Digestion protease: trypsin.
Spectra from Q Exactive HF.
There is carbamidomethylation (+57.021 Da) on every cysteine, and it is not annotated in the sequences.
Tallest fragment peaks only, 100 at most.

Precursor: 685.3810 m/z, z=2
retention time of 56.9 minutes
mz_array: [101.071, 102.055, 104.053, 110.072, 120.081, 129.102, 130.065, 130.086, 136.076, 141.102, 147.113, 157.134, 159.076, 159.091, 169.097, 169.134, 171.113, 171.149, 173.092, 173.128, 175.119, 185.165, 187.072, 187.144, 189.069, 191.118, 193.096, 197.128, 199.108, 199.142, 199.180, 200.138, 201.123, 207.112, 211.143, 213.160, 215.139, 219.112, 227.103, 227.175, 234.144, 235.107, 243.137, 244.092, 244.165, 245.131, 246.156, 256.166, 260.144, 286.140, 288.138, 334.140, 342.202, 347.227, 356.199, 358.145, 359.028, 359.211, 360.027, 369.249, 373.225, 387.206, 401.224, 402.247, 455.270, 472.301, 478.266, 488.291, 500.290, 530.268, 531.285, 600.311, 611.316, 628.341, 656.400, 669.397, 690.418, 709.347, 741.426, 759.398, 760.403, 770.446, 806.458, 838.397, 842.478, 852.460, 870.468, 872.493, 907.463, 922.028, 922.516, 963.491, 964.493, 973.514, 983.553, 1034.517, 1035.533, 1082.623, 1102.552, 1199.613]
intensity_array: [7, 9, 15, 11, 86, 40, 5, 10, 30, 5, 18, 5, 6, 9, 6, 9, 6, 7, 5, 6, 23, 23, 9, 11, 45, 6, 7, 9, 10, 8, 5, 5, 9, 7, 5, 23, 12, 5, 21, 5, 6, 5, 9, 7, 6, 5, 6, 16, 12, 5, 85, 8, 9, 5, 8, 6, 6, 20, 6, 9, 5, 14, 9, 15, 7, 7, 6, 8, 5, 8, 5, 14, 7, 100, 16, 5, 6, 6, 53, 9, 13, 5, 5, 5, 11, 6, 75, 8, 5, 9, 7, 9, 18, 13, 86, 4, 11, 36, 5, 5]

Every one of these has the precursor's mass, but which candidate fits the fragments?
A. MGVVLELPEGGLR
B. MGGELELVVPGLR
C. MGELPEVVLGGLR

Best fit: A
Ion matches (b and y): 12 for A, 2 for B and 3 for C.

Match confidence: confident
Ions assigned: y1+ 175.119; y4+ 402.247; y5+ 531.285; y6+ 628.341; y7+ 741.426; y8+ 870.468; y9+ 983.553; y10+ 1082.623; b2+ 189.069; b3+ 288.138; b4+ 387.206; b5+ 500.290; y8-H2O+ 852.460; a3+ 260.144; a4+ 359.211; int(EG-CO) 159.076; int(GL) 171.113; int(VV-CO) 171.149; int(VL-CO) 185.165; int(EG) 187.072; int(PE-CO) 199.108; int(VV) 199.142; int(LP) 211.143; int(VL) 213.160; int(PE) 227.103; int(EGG) 244.092; int(GVV) 256.166; int(VLE) 342.202; int(GVVL) 369.249; E immonium 102.055; M immonium 104.053